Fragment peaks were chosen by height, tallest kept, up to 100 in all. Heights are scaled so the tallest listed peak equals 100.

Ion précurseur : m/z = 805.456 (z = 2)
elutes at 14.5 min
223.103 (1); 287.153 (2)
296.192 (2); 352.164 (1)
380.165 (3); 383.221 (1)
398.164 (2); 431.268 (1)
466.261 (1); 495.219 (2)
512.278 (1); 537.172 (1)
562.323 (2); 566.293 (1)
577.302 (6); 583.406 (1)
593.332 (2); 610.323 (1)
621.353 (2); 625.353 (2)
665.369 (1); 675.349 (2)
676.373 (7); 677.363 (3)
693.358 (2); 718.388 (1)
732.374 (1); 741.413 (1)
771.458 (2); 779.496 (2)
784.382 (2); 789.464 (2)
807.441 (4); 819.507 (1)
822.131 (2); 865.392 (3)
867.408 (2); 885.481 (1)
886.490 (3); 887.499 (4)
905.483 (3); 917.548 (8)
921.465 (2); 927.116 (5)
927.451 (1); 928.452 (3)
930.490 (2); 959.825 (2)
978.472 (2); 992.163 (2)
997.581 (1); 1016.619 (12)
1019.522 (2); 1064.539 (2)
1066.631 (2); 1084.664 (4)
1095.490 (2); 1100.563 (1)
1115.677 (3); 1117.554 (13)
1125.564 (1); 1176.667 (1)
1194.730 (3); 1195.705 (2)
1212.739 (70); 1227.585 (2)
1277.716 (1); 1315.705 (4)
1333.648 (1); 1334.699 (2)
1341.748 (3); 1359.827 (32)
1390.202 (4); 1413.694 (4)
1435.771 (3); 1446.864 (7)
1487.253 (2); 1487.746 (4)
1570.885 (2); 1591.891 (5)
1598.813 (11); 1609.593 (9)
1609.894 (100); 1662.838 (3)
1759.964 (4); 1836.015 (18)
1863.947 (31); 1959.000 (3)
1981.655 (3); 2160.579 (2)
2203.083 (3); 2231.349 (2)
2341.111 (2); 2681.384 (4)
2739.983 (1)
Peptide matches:
1) YSFPVVIKNKTWK 0.99
Elemental formula: C79H120N18O18; Calculated monoisotopic mass: 1608.9028 Da; Share of listed intensity explained: 51%; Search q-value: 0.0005; From protein: Malate dehydrogenase, cytoplasmic (Mdh1, P14152); Residues: 286-298; Observed mass: 1608.897 Da; Stretches of unproven order: Y1-S2, I7-K8, W12-K13
Interpreted peaks: 223.103 [a2], 296.192 [int. PVV], 380.165 [b3-H2O], 398.164 [b3], 495.219 [b4], 562.323 [y4], 675.349 [b6-H2O], 676.373 [y5], 693.358 [b6], 917.548 [y7], 1016.619 [y8], 1115.677 [y9], 1176.667 [b10], 1194.730 [y10-H2O], 1195.705 [y10-NH3], 1212.739 [y10], 1277.716 [b11], 1359.827 [y11], 1609.894 [precursor]

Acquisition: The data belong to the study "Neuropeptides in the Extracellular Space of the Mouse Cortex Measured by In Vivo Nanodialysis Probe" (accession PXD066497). The origin of the sample is Mus musculus. Peptides analyzed as is, no protease digest. Which instrument? timsTOF Pro.